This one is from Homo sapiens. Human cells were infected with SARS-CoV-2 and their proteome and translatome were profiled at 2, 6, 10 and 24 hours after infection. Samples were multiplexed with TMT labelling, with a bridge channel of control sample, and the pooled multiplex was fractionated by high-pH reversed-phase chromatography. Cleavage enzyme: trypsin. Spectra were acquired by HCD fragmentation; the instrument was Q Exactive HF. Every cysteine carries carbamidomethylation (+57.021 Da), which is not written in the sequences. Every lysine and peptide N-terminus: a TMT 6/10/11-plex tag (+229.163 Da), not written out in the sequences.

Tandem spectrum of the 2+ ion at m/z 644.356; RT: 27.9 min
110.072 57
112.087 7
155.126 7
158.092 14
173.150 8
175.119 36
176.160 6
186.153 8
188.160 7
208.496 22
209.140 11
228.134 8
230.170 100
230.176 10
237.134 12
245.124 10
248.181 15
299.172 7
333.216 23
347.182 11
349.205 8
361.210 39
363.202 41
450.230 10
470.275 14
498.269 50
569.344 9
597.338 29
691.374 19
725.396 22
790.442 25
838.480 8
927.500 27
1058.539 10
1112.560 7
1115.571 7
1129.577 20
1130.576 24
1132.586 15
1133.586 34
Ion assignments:
175.119: y1 +R
363.202: y3 +TS
450.230: y4 +S
691.374: y6 +QL
790.442: y7 +V
927.500: y8 +H
361.210: b1 +M
498.269: b2 +H
597.338: b3 +V
725.396: b4 +Q
838.480: b5 +L
158.092: y1-NH3
245.124: y2-NH3
333.216: a1
470.275: a2
569.344: a3
209.140: int. HV-CO
228.134: int. VQ
237.134: int. HV
110.072: H immonium
112.087: R-NH3 immonium
230.170: whole tag
Leading candidate: MHVQLSTSR
Confidence: 0.99
Chemical formula: C51[13C]4H95N16[15N]O16S | Calculated monoisotopic mass: 1286.6968 Da | Matched intensity: 72% | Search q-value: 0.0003 | Measured neutral mass: 1286.697 Da